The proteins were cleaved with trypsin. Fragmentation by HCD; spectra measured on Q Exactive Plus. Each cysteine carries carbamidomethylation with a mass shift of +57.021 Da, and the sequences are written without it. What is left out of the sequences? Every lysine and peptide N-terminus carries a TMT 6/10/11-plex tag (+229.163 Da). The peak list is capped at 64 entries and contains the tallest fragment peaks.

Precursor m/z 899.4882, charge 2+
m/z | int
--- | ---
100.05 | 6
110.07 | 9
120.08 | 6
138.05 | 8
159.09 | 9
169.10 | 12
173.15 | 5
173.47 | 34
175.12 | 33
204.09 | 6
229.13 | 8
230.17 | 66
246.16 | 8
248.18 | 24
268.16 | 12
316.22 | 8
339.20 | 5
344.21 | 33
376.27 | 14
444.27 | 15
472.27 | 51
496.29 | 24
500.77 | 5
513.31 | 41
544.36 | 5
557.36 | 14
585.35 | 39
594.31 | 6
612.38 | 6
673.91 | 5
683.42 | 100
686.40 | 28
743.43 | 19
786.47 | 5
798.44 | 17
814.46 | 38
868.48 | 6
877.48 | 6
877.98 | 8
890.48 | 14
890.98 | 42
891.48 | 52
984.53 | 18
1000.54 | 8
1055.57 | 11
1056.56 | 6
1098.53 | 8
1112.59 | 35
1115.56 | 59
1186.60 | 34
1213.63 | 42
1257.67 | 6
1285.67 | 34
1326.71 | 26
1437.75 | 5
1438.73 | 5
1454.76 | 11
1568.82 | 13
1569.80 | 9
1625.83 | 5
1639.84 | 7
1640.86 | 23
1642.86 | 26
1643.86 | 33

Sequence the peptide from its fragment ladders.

The 2+ precursor ion, m/z 899.4882, has neutral mass 1796.962 Da.

Beginning at water plus a proton (19.018), read the y ions from the C-terminus:
y1 175.12: +156.10 = R
y2 246.16: +71.04 = A
y(n) 513.31: +267.15 = an unread stretch
y(n) 612.38: +99.07 = V
y(n) 683.42: +71.04 = A
y(n) 798.44: +115.02 = D
y(n) 984.53: +186.09 = W
y(n) 1055.57: +71.04 = A
y(n) 1112.59: +57.02 = G
y(n) 1213.63: +101.04 = T
y(n) 1326.71: +113.08 = L/I
y(n) 1454.76: +128.05 = Q
Intact peptide (MH+) less the final y ion: 343.21 = N with the terminal +229.16

b series, read from the N-terminus, starting from a proton (1.007):
b1 344.21: +343.20 = N with the terminal +229.16
b2 472.27: +128.06 = Q
b3 585.35: +113.08 = L/I
b4 686.40: +101.05 = T
b5 743.43: +57.03 = G
b6 814.46: +71.03 = A
b7 1000.54: +186.08 = W
b8 1115.56: +115.02 = D
b9 1186.60: +71.04 = A
b10 1285.67: +99.07 = V

Together the steps give NQLTGAWDAV{267.15}AR, with each open stretch written as its mass. L is written for L/I.

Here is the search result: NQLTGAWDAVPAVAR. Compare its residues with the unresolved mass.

Gap 267.15 -> PAV (267.158)
Peptide mass: 1796.974 Da (calculated).

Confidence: very strong, 99%
Assigned peaks:
ion	m/z
y1	175.12
y2	246.16
y5	513.31
y6	612.38
y7	683.42
y8	798.44
y9	984.53
y10	1055.57
y11	1112.59
y12	1213.63
y13	1326.71
y14	1454.76
b1	344.21
b2	472.27
b3	585.35
b4	686.40
b5	743.43
b6	814.46
b7	1000.54
b8	1115.56
b9	1186.60
b10	1285.67
y2-NH3	229.13
y5-NH3	496.29
y14-NH3	1437.75
b8-NH3	1098.53
a1	316.22
a2	444.27
a3	557.36
a6	786.47
a10	1257.67
precursor-H2O++	890.48
precursor-NH3++	890.98
internal PA	169.10
internal AVP	268.16
internal AVPA	339.20
imm(W)	159.09
whole tag	230.17
precursor-NH3++ iso1	891.48